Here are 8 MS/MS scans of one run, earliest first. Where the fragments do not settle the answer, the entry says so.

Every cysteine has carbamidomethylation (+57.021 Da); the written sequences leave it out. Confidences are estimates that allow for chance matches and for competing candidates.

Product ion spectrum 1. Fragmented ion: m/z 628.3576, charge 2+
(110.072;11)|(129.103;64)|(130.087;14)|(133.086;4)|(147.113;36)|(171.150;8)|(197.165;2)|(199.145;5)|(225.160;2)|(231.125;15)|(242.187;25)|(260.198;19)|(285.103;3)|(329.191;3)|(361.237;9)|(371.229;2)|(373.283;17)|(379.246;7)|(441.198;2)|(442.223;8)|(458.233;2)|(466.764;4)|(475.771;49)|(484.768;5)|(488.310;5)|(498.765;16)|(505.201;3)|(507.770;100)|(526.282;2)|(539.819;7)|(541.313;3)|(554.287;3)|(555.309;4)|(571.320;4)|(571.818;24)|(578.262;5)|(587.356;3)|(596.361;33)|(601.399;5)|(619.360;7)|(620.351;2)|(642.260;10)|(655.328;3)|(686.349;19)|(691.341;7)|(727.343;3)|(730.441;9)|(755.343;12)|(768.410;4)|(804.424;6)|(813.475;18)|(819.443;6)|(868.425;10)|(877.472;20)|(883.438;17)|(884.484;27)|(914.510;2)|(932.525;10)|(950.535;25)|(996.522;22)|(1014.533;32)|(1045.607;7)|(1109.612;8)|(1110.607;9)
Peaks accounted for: 147.113 = y1 +K | 260.198 = y2 +I | 373.283 = y3 +I | 488.310 = y4 +D | 601.399 = y5 +I | 730.441 = y6 +E | 877.472 = y7 +M[+15.9949] | 1014.533 = y8 +H | 507.770 = y8²⁺ | 571.818 = y9²⁺ +K | 242.187 = b2 +IK | 379.246 = b3 +H | 526.282 = b4 +M[+15.9949] | 655.328 = b5 +E | 768.410 = b6 +I | 883.438 = b7 +D | 442.223 = b7²⁺ | 996.522 = b8 +I | 498.765 = b8²⁺ | 1109.612 = b9 +I | 555.309 = b9²⁺ | 129.103 = y1-H2O | 130.087 = y1-NH3 | 813.475 = y7-CH4SO | 950.535 = y8-CH4SO | 475.771 = y8-CH4SO²⁺ | 539.819 = y9-CH4SO²⁺ | 225.160 = b2-NH3 | 361.237 = b3-H2O | 819.443 = b7-CH4SO | 932.525 = b8-CH4SO | 1045.607 = b9-CH4SO | 596.361 = precursor-CH4SO²⁺ | 619.360 = precursor-H2O²⁺ | 285.103 = HM[+15.9949] internal | 505.201 = M[+15.9949]EID internal | 110.072 = imm. H | 1110.607 = b9 13C
Match: IKHM[+15.9949]EIDIIK - very high, 99%

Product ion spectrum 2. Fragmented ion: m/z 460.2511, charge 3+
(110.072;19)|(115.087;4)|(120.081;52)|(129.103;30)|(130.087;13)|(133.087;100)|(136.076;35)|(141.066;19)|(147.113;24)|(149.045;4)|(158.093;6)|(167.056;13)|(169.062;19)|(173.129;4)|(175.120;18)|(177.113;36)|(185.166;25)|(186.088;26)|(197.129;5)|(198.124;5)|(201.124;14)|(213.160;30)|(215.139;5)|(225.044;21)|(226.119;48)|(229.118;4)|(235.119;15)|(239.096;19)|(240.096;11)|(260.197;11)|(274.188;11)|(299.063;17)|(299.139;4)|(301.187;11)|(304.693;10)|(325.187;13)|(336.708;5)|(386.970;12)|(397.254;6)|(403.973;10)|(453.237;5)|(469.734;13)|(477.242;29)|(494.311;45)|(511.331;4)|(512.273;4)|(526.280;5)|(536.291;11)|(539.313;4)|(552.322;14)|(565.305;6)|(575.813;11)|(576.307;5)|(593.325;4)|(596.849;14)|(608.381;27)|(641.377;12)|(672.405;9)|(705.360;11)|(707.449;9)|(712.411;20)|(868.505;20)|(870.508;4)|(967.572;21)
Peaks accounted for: 147.113 = y1 +K | 260.197 = y2 +I | 397.254 = y3 +H | 494.311 = y4 +P | 641.377 = y5 +F | 712.411 = y6 +A | 868.505 = y8 +GV | 967.572 = y9 +V | 186.088 = b2 +AN | 129.103 = y1-H2O | 130.087 = y1-NH3 | 169.062 = b2-NH3 | 158.093 = a2 | 110.072 = imm. H | 120.081 = imm. F
Match: ANPQ[+0.9840]VGVAFPHIK - very low, 30%; alternatively AN[+0.9840]PQVGVAFPHIK - very low, 30%; alternatively ANPQVGVAFPHIK as its M+1 isotope - very low, 25%

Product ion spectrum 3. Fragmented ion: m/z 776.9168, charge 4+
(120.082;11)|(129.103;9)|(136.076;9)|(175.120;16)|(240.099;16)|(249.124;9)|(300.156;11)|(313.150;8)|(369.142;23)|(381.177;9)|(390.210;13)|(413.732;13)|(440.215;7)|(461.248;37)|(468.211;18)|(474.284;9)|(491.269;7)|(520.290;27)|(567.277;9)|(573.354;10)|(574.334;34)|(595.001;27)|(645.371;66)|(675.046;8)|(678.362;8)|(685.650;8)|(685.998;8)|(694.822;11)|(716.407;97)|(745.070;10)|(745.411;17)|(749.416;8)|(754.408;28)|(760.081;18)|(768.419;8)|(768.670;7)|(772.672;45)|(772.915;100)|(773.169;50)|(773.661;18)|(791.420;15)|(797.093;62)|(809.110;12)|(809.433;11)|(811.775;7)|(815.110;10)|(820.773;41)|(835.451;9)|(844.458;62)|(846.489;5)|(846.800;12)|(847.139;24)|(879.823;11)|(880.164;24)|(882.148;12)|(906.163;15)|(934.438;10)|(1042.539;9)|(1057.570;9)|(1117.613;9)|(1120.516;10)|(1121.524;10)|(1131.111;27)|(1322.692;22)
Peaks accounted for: 175.120 = y1 +R | 390.210 = y3 +SQ | 461.248 = y4 +A | 574.334 = y5 +I | 645.371 = y6 +A | 716.407 = y7 +A | 491.269 = y9²⁺ +HQ | 835.451 = y15²⁺ | 595.001 = y16³⁺ +I | 809.110 = y21³⁺ | 846.800 = y22³⁺ +L | 879.823 = y23³⁺ +V | 240.099 = b2 +[-17.0265]-QQ | 369.142 = b3 +E | 468.211 = b4 +V | 567.277 = b5 +V | 1322.692 = b11 | 1131.111 = b19²⁺ | 754.408 = b19³⁺ | 797.093 = b20³⁺ +Q | 820.773 = b21³⁺ +A | 882.148 = b23³⁺ +AI | 413.732 = y8-H2O²⁺ | 440.215 = a4 | 772.672 = precursor-NH3⁴⁺ | 847.139 = y22³⁺ 13C | 880.164 = y23³⁺ 13C
Match: [-17.0265]-QQEVVLWRKGDIVRKSMSHQAAIASQR - very high, 99%

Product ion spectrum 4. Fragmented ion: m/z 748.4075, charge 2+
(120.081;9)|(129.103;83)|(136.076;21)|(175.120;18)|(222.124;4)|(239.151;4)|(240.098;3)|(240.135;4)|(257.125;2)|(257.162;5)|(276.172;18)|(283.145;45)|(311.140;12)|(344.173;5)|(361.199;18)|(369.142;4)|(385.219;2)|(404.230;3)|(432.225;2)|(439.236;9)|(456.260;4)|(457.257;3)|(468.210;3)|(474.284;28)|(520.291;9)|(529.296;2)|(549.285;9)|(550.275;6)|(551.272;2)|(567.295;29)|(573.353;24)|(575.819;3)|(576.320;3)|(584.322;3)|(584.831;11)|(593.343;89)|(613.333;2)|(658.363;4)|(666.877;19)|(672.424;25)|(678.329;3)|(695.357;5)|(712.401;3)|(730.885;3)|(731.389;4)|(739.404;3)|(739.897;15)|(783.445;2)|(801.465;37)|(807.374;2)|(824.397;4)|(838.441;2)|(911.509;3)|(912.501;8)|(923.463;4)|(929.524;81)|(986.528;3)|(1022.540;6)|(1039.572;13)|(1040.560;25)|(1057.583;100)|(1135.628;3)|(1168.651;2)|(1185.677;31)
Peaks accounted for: 175.120 = y1 +R | 361.199 = y2 +W | 474.284 = y3 +L | 573.353 = y4 +V | 672.424 = y5 +V | 801.465 = y6 +E | 929.524 = y7 +Q | 1057.583 = y8 +Q | 529.296 = y8²⁺ | 1185.677 = y9 +K | 593.343 = y9²⁺ | 666.877 = y10²⁺ +F | 311.140 = b2 +YF | 439.236 = b3 +K | 567.295 = b4 +Q | 695.357 = b5 +Q | 824.397 = b6 +E | 923.463 = b7 +V | 1022.540 = b8 +V | 1135.628 = b9 +L | 344.173 = y2-NH3 | 457.257 = y3-NH3 | 911.509 = y7-H2O | 912.501 = y7-NH3 | 456.260 = y7-H2O²⁺ | 1039.572 = y8-H2O | 1040.560 = y8-NH3 | 520.291 = y8-H2O²⁺ | 1168.651 = y9-NH3 | 584.831 = y9-NH3²⁺ | 658.363 = y10-NH3²⁺ | 549.285 = b4-H2O | 678.329 = b5-NH3 | 807.374 = b6-NH3 | 283.145 = a2 | 739.404 = precursor-H2O²⁺ | 739.897 = precursor-NH3²⁺ | 257.125 = QQ internal | 257.162 = KQ internal | 276.172 = FK internal | 385.219 = KQQ internal | 404.230 = FKQ internal | 120.081 = imm. F | 136.076 = imm. Y
Match: YFKQQEVVLWR - very high, 99%

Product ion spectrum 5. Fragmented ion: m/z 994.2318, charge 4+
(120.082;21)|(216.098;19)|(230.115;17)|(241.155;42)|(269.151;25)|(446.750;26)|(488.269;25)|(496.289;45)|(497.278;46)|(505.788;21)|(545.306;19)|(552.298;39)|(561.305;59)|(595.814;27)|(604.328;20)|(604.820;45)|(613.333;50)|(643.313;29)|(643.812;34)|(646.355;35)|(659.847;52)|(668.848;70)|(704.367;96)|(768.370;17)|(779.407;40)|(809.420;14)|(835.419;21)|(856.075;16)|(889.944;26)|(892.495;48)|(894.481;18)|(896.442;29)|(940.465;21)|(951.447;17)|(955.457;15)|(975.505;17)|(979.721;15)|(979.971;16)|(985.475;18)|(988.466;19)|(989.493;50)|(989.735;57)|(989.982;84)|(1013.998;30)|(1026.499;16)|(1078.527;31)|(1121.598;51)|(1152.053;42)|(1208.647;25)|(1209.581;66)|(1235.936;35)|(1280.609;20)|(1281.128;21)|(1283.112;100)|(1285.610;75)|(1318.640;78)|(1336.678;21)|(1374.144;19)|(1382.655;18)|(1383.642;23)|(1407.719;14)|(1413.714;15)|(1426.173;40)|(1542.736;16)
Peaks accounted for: 545.306 = y5 | 646.355 = y6 +T | 809.420 = y7 +Y | 896.442 = y8 +S | 1285.610 = y11 +PYE | 643.313 = y11²⁺ | 1413.714 = y12 +K | 1542.736 = y13 +E | 889.944 = y15²⁺ +HV | 940.465 = y16²⁺ +T | 1013.998 = y17²⁺ +F | 1078.527 = y18²⁺ +E | 1152.053 = y19²⁺ +F | 768.370 = y19³⁺ | 1209.581 = y20²⁺ +D | 1283.112 = y21²⁺ +F | 1318.640 = y22²⁺ +A | 1382.655 = y23²⁺ +Q | 1426.173 = y24²⁺ +S | 894.481 = b8 | 1281.128 = b22²⁺ | 1374.144 = y23-NH3²⁺ | 989.735 = precursor-H2O⁴⁺ | 989.982 = precursor-NH3⁴⁺ | 216.098 = QS internal | 230.115 = TQ internal | 120.082 = imm. F | 643.812 = y11²⁺ 13C
Match: [+42.0106]-DLARPGEITQSQAFDFEFTHVEKPYESYTGQNVK - very high, 99%

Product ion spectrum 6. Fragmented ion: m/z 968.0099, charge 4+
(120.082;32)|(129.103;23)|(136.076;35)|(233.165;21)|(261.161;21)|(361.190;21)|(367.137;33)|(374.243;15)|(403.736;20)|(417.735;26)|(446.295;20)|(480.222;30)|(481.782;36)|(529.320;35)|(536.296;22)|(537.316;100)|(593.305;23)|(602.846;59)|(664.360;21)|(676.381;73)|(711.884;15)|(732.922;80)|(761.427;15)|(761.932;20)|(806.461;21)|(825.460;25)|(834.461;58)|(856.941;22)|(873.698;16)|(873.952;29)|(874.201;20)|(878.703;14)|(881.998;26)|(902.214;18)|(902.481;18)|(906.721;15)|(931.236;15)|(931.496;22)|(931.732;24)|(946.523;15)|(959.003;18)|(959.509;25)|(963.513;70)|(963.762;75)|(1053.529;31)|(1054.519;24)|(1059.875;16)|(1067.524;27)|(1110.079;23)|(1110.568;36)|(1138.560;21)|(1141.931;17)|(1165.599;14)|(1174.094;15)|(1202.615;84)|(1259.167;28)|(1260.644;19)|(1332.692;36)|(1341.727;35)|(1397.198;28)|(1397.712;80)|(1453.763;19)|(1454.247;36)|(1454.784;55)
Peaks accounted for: 446.295 = y4 | 711.884 = y12²⁺ | 1053.529 = y17²⁺ | 1110.079 = y18²⁺ +I | 1174.094 = y19²⁺ +Q | 1202.615 = y20²⁺ +G | 1259.167 = y21²⁺ +I | 1332.692 = y22²⁺ +F | 1397.198 = y23²⁺ +E | 1453.763 = y24²⁺ +I | 536.296 = b4 | 664.360 = b5 +Q | 361.190 = b6²⁺ +G | 834.461 = b7 +I | 417.735 = b7²⁺ | 481.782 = b8²⁺ +K | 602.846 = b10²⁺ +IE | 676.381 = b11²⁺ +F | 732.922 = b12²⁺ +I | 761.427 = b13²⁺ +G | 825.460 = b14²⁺ +Q | 881.998 = b15²⁺ +I | 946.523 = b16²⁺ +E | 129.103 = y1-H2O | 1165.599 = y19-NH3²⁺ | 529.320 = b9-H2O²⁺ | 806.461 = a7 | 963.513 = precursor-NH3⁴⁺ | 233.165 = FI-CO internal | 261.161 = FI internal | 120.082 = imm. F | 136.076 = imm. Y | 761.932 = b13²⁺ 13C | 963.762 = precursor-NH3⁴⁺ 13C
Match: RLEHQGIKIEFIGQIELYYDRGNHHEFVSLVK as its M+1 isotope - high, 90%

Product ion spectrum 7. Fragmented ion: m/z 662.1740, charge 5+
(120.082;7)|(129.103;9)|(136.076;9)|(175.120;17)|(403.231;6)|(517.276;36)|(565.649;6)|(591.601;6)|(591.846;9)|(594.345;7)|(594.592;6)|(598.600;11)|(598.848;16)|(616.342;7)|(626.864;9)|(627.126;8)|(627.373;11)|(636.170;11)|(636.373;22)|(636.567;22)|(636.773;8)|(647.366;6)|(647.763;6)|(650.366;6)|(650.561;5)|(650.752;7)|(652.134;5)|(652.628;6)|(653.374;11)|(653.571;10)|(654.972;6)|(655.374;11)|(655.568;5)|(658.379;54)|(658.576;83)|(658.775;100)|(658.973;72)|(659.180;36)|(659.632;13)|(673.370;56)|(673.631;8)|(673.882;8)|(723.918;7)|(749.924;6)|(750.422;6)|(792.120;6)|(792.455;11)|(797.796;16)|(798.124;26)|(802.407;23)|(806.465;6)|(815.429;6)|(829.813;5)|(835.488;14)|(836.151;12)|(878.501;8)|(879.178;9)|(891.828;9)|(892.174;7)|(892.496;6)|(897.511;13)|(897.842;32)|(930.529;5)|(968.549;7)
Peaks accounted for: 175.120 = y1 +R | 403.231 = y3 +VE | 517.276 = y4 +N | 616.342 = y5 +V | 673.370 = y6 +G | 802.407 = y7 +E | 749.924 = y13²⁺ | 806.465 = y14²⁺ +L | 636.170 = y27⁵⁺ | 565.649 = b14³⁺ | 636.373 = b16³⁺ +LV | 797.796 = b20³⁺ | 835.488 = b21³⁺ +L | 878.501 = b22³⁺ +E | 897.511 = b23³⁺ +G | 930.529 = b24³⁺ +V | 968.549 = b25³⁺ +N | 653.374 = b10-H2O²⁺ | 658.379 = precursor-H2O⁵⁺ | 658.576 = precursor-NH3⁵⁺ | 658.775 = precursor-NH3⁵⁺ 13C | 658.973 = precursor-NH3⁵⁺ 13C2 | 750.422 = y13²⁺ 13C | 798.124 = b20³⁺ 13C | 897.842 = b23³⁺ 13C
Match: ERERQELRILVGTNLVRLSQLEGVNVER as its M+1 isotope - high, 90%

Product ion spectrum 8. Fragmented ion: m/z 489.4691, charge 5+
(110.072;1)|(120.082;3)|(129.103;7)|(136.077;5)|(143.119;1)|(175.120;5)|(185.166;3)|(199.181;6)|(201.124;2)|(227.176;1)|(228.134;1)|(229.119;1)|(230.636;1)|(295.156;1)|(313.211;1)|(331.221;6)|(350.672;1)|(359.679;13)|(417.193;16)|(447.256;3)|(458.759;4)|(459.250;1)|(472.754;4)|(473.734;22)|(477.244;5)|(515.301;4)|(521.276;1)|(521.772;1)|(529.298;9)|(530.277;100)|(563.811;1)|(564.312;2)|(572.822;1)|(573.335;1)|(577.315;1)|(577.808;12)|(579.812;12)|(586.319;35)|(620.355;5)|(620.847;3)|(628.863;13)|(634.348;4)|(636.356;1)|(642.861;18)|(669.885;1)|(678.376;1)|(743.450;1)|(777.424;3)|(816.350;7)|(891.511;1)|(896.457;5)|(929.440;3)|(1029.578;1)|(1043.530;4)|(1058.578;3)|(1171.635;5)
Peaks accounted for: 175.120 = y1 +R | 331.221 = y2 +R | 230.636 = y3²⁺ +E | 295.156 = y4²⁺ +E | 359.679 = y5²⁺ +E | 417.193 = y6²⁺ +D | 473.734 = y7²⁺ +I | 530.277 = y8²⁺ +L | 579.812 = y9²⁺ +V | 636.356 = y10²⁺ +L | 472.754 = b7²⁺ | 529.298 = b8²⁺ +L | 1171.635 = b9 +N | 586.319 = b9²⁺ | 642.861 = b10²⁺ +L | 313.211 = y2-H2O | 350.672 = y5-H2O²⁺ | 816.350 = y6-NH3 | 929.440 = y7-NH3 | 521.276 = y8-H2O²⁺ | 577.315 = b9-H2O²⁺ | 577.808 = b9-NH3²⁺ | 634.348 = b10-NH3²⁺ | 199.181 = LI-CO internal | 201.124 = ID-CO internal | 227.176 = LI internal | 228.134 = LN internal | 229.119 = ID internal | 120.082 = imm. F | 136.077 = imm. Y
Match: KFSVRYYLNLVLIDEEERR as its M+1 isotope - high, 90%

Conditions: Sampled organism(s): Homo sapiens. Digestion protease: trypsin. Fragmentation was done with HCD.